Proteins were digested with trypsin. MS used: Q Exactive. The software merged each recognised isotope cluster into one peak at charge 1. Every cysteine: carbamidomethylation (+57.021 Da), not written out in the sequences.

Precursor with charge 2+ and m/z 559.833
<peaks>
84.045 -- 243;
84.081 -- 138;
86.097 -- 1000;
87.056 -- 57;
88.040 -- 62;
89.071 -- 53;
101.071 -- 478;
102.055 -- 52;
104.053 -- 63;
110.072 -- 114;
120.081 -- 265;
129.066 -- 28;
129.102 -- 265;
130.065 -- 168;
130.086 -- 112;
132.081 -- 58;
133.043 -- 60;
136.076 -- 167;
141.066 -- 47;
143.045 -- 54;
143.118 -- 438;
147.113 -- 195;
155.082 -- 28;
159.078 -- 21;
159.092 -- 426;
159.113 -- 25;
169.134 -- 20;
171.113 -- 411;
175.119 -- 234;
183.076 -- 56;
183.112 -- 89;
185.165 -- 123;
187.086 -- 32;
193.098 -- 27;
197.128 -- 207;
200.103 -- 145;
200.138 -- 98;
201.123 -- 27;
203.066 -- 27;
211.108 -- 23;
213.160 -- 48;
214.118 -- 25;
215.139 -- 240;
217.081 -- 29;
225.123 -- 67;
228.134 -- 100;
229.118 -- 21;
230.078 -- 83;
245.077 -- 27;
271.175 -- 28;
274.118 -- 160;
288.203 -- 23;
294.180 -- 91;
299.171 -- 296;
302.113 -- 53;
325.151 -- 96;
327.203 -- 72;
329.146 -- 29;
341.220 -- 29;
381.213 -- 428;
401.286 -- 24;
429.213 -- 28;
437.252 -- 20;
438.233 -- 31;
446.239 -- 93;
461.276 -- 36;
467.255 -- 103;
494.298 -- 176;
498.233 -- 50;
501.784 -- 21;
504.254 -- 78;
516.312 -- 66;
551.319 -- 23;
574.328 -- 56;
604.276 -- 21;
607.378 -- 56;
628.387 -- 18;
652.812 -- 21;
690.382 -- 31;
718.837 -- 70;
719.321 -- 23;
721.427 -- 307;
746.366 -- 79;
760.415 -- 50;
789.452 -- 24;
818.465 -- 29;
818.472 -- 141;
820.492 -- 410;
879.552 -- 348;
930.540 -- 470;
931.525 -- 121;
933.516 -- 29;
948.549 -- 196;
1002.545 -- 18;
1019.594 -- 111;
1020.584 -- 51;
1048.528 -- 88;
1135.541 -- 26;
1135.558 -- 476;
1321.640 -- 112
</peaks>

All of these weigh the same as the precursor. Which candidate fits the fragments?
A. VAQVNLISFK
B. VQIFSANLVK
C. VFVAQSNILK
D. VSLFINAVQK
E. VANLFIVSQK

Option A: VAQVNLISFK. Totals of matched b and y ions: 11 for A, 4 for B, 2 for C, 2 for D and 6 for E.

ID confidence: high
Explained peaks: 147.11 (y1) | 294.18 (y2) | 381.21 (y3) | 494.30 (y4) | 607.38 (y5) | 721.43 (y6) | 820.49 (y7) | 948.55 (y8) | 1019.59 (y9) | 171.11 (b2) | 299.17 (b3) | 129.10 (y1-H2O) | 130.09 (y1-NH3) | 930.54 (y8-H2O) | 931.53 (y8-NH3) | 501.78 (y9-NH3++) | 143.12 (a2) | 271.18 (a3) | 551.32 (p-NH3++) | 183.11 (internal IS-H2O) | 200.10 (internal AQ) | 200.14 (internal QV-CO) | 201.12 (internal IS) | 214.12 (internal VN) | 228.13 (internal QV) | 327.20 (internal VNL) | 341.22 (internal NLI) | 461.28 (internal LISF) | 84.05 (Imm-Q-NH3) | 84.08 (Imm-K-NH3) | 86.10 (Imm-L/I) | 87.06 (Imm-N) | 101.07 (Imm-Q) | 120.08 (Imm-F)